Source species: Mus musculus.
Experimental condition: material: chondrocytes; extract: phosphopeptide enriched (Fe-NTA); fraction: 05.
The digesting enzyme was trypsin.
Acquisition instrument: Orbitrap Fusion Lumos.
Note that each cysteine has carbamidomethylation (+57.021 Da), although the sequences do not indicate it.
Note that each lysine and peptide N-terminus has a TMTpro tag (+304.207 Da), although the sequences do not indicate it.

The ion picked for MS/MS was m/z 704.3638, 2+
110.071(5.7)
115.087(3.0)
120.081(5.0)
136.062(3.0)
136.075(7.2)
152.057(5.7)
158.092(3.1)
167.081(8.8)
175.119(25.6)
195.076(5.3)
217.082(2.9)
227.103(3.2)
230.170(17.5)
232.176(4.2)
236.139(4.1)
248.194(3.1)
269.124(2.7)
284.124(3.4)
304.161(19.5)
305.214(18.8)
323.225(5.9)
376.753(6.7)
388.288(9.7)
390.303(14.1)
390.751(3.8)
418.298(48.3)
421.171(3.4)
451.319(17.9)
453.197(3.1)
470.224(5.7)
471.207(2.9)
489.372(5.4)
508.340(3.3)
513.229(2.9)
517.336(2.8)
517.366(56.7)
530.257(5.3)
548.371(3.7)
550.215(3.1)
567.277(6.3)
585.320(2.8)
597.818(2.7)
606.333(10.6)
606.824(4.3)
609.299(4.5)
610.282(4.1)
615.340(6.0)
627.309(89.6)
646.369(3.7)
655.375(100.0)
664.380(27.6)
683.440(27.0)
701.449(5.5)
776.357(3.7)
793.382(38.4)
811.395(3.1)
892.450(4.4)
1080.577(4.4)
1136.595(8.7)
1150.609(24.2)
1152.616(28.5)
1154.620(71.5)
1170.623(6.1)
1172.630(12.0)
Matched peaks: y1 at 175.119, y2 at 304.161, y4 at 530.257, y5 at 627.309, b1 at 418.298, b2 at 517.366, y1-NH3 at 158.092, y4-NH3 at 513.229, y5-H2O at 609.299, y5-NH3 at 610.282, y7-H3PO4 at 793.382, y8-H3PO4 at 892.450, b4-H3PO4 at 683.440, a1 at 390.303, a2 at 489.372, precursor-H3PO4(2+) at 655.375, internal PE at 227.103, internal PPEE at 453.197, cleaved tag at 305.214
Possible identities:
1. LVPS[+79.9663]PPEER (prob. 99%)
Modifications: phosphorylation on S4
Elemental formula: C53[13C]7H100N13[15N]2O21P
Monoisotopic mass: 1406.7131 Da
Mass error: -0.1 ppm
Bond coverage: 6 of 8
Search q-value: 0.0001
From protein: Proline-rich protein 11 (Prr11, Q8BHE0)
Taxon: Mus musculus
Precursor neutral mass: 1406.713 Da